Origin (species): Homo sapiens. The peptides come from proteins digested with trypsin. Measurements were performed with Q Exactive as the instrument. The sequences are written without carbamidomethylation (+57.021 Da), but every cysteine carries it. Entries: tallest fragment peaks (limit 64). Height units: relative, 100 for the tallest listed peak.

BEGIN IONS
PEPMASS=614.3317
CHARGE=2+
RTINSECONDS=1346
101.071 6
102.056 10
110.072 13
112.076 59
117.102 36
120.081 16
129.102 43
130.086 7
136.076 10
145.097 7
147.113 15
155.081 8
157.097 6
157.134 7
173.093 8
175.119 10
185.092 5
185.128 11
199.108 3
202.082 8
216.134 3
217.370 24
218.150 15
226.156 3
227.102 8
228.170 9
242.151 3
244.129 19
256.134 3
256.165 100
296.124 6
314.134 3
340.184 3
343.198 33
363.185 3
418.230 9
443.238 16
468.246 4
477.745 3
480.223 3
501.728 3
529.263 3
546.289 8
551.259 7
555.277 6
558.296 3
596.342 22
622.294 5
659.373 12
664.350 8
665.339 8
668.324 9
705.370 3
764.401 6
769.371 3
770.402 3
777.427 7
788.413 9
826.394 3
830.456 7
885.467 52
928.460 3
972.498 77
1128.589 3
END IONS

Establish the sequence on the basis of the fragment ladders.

Precursor neutral mass is 1226.649 Da (m/z 614.3317, charge state 2+).

The y ions, taken from the C-terminus, build up from water plus a proton (19.018):
y1 147.113: +128.095 = K
y2 218.150: +71.037 = A
y4 418.230: +200.080 = a gap consistent with A + E
y5 546.289: +128.059 = Q
y6 659.373: +113.084 = L/I
y7 788.413: +129.040 = E
y8 885.467: +97.054 = P
y9 972.498: +87.031 = S
y 1128.589: +156.091 = a gap consistent with R, or G + V
MH+ minus the last y ion: 99.07 = V

Starting from a proton (1.007), the b series reads from the N-terminus:
b2 256.165: +255.158 = a gap consistent with R + V
b3 343.198: +87.033 = S

These singly charged ions give only part of the sequence: V<156.091>SPELQ<200.080>AK. Leu and Ile weigh the same, so both are written L.

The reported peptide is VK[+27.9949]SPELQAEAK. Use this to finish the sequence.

- K[+27.9949]: calculated 156.090, observed 156.091
- AE: calculated 200.080, observed 200.080
Peptide mass: 1226.651 Da (calculated).

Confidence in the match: 0.90
Identified fragments:
256.165	b2
972.498	y9
885.467	y8
129.102	y1-18
343.198	b3
244.129	internal K[+27.9949]S
443.238	y8(2+)
218.150	y2
147.113	y1
659.373	y6
102.056	imm(E)
418.230	y4
668.324	internal PELQAE
788.413	y7
228.170	a2
546.289	y5
227.102	internal PE
130.086	y1-17
157.097	internal SP-28
101.071	imm(Q)
296.124	internal SPE-18
185.092	internal SP
468.246	internal PELQ
216.134	internal K[+27.9949]S-28
1128.589	y10
340.184	internal PEL
314.134	internal SPE
477.745	y9-18(2+)
529.263	y5-17
242.151	internal LQ
770.402	y7-18
199.108	internal PE-28